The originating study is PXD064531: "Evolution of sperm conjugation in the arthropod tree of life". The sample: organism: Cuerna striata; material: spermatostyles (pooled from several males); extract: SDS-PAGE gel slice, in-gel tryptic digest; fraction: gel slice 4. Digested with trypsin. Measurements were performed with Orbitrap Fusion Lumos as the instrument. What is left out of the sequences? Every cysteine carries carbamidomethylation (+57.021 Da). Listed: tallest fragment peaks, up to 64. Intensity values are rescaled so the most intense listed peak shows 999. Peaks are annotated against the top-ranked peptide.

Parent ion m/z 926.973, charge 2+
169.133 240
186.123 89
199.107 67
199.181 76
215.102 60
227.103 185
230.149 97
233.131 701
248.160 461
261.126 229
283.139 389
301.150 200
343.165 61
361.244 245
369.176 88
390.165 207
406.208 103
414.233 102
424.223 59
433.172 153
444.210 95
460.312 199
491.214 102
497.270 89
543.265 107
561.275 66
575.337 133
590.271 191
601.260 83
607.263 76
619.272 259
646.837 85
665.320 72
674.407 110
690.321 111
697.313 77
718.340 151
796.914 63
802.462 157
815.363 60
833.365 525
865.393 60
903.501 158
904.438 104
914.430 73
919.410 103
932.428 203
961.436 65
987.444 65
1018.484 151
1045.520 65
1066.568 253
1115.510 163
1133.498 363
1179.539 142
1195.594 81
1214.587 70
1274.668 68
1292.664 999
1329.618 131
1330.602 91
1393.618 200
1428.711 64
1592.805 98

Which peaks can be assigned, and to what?
248.160 -> y(2) +TK, 361.244 -> y(3) +L, 460.312 -> y(4) +V, 575.337 -> y(5) +D, 674.407 -> y(6) +V, 802.462 -> y(8) +GA, 903.501 -> y(9) +T, 1066.568 -> y(10) +Y, 1292.664 -> y(12) +PE, 646.837 -> y(12)²⁺, 1592.805 -> y(15) +N[+0.9840]GK, 796.914 -> y(15)²⁺, 261.126 -> b(2) +M[+15.9949]I, 433.172 -> b(4) +N[+0.9840]G, 561.275 -> b(5) +K, 1179.539 -> b(11), 590.271 -> b(11)²⁺, 1393.618 -> b(13) +VD, 697.313 -> b(13)²⁺, 230.149 -> y(2)-H2O, 1274.668 -> y(12)-H2O, 369.176 -> b(4)-CH4SO, 497.270 -> b(5)-CH4SO, 543.265 -> b(5)-H2O, 932.428 -> b(8)-H2O, 1329.618 -> b(13)-CH4SO, 233.131 -> a(2), 186.123 -> GK internal, 199.107 -> PE-CO internal, 215.102 -> VD internal, 227.103 -> PE internal, 301.150 -> N[+0.9840]GK internal, 390.165 -> PEY internal, 414.233 -> IN[+0.9840]GK internal, 491.214 -> PEYT internal, 619.272 -> PEYTGA internal

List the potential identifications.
{"M[+15.9949]IN[+0.9840]GKPEYTGAVDVLTK": 0.95}

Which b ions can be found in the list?
b2, b4, b5, b11 and b13.

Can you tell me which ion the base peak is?
You are looking at y(12) at m/z 1292.664, which corresponds to the last 12 residues (PEYTGAVDVLTK), charge 1+.

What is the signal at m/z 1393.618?
At m/z 1393.618: b(13), corresponding to the first 13 residues (MINGKPEYTGAVD), charge 1+.